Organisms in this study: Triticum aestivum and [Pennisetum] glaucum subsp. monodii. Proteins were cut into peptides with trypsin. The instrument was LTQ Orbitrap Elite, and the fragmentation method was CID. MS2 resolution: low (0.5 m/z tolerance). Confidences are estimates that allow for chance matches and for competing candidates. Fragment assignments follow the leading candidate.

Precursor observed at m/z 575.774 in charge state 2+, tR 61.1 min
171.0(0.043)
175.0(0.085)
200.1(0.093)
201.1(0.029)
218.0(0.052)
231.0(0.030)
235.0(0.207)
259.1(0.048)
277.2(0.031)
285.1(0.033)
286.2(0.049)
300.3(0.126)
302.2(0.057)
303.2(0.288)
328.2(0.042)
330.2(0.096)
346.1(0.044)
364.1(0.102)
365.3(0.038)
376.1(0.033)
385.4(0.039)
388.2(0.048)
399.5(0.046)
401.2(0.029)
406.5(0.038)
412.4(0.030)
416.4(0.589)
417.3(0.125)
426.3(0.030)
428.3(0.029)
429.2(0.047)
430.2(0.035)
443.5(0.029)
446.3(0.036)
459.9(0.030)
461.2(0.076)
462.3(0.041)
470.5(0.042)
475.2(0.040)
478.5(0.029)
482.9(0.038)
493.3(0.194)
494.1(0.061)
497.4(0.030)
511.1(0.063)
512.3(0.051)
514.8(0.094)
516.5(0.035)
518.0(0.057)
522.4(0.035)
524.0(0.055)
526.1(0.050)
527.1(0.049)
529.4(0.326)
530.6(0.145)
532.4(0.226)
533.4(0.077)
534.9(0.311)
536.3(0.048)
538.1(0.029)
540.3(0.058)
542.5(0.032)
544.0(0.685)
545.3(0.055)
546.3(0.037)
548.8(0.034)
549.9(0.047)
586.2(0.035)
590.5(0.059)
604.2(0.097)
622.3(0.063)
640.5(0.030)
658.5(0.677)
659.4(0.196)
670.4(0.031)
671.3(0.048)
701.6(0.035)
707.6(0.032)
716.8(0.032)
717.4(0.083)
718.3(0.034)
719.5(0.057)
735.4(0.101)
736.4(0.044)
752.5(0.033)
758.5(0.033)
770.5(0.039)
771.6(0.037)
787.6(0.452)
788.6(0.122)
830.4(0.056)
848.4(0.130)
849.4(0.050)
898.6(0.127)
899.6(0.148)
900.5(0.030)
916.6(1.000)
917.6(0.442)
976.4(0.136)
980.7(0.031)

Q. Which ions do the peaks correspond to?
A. 303.2 y2 +QR; 416.4 y3 +L; 529.4 y4 +L; 658.5 y5 +E; 787.6 y6 +E; 916.6 y7 +E; 532.4 y8^2 +M[Oxidation]; 235.0 b2 +SM[Oxidation]; 364.1 b3 +E; 493.3 b4 +E; 622.3 b5 +E; 735.4 b6 +L; 848.4 b7 +L; 976.4 b8 +Q; 286.2 y2-NH3; 640.5 y5-H2O; 898.6 y7-H2O; 899.6 y7-NH3; 346.1 b3-H2O; 604.2 b5-H2O; 717.4 b6-H2O; 830.4 b7-H2O; 417.3 y3 M+1; 494.1 b4 M+1; 659.4 y5 M+1; 718.3 b6-H2O M+1; 736.4 b6 M+1; 788.6 y6 M+1; 849.4 b7 M+1; 900.5 y7-NH3 M+1; 917.6 y7 M+1

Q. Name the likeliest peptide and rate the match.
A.
1) SM[Oxidation]EEELLQR - almost certain, 99%

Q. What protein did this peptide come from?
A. Sucrose synthase (CAMPLR22A2D_LOCUS4067, A0A9R1EWX6, Triticum aestivum), residues 317 to 325; it is shared, with other genes numbering 4.

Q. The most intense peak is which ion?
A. The peak at m/z 916.6 is y7: the last 7 residues (EEELLQR), charge 1+.

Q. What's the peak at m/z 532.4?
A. The peak at m/z 532.4 belongs to y8^2, i.e. the last 8 residues (MEEELLQR), charge 2+.